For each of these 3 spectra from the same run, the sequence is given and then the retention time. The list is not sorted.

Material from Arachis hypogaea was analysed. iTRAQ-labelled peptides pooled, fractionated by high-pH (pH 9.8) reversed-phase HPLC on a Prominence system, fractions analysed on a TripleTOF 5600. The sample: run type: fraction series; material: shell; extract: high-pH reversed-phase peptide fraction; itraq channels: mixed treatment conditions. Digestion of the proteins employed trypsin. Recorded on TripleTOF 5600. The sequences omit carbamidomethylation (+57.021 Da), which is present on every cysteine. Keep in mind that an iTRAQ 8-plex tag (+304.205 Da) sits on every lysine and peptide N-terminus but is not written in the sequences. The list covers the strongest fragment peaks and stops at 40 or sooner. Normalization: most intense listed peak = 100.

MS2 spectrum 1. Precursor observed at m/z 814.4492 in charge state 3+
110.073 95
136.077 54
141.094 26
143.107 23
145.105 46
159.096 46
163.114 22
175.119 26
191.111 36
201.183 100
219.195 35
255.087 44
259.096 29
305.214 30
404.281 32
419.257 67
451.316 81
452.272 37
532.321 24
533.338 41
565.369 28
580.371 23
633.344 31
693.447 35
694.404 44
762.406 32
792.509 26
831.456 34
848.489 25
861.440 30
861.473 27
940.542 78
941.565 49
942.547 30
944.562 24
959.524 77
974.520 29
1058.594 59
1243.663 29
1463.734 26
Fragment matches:
ion	m/z
y1 +K	451.316
y2 +E	580.371
y3 +I	693.447
y4 +V	792.509
b2 +FL	565.369
b3 +E	694.404
b4 +H	831.456
b5 +Q	959.524
b6 +V	1058.594
b8 +AN	1243.663
b10 +YG	1463.734
Imm-H	110.073
Imm-Y	136.077
whole tag	305.214
Possible sequences: {"FLEHQVANYGWVIEK": "confident, 99%"}
Eluted at 35.1 min

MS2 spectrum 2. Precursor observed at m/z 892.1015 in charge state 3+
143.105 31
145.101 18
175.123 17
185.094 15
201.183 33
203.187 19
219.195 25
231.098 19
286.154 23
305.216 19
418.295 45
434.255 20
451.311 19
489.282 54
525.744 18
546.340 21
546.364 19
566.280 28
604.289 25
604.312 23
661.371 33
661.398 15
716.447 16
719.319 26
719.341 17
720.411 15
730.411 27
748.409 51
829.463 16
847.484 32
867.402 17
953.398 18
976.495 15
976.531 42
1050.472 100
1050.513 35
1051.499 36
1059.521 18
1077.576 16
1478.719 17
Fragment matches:
ion	m/z
y4	489.282
y5 +D	604.312
y6 +D	719.341
y9 +PSF	1050.472
y9++	525.744
b1 +I	418.295
b2 +Q	546.364
b3 +D	661.371
b4 +S	748.409
b5 +V	847.484
b6 +E	976.531
b7 +T	1077.576
y2-NH3	286.154
b4-H2O	730.411
b5-H2O	829.463
PS internal	185.094
ET internal	231.098
whole tag	305.216
Possible sequences: {"IQDSVETEESSDPSFDDSVQR": "confident, 99%"}
Eluted at 21.2 min

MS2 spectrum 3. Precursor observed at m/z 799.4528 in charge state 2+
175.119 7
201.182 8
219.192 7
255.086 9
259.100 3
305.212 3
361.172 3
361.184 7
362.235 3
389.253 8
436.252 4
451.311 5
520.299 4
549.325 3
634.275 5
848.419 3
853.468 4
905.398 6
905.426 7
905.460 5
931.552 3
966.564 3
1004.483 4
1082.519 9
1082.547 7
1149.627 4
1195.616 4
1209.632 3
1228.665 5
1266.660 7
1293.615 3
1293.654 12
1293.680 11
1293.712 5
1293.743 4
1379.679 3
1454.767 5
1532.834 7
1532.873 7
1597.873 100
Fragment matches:
ion	m/z
y1 +R	175.119
y3 +TL	389.253
y10	1149.627
b1 +G	362.235
b3 +SA	520.299
b6 +FSV	853.468
b7 +I	966.564
b9 +QD	1209.632
b10-NH3	1293.654
whole tag	305.212
Possible sequences: {"GSAFSVIQDTLR": "confident, 99%"}
Eluted at 34.1 min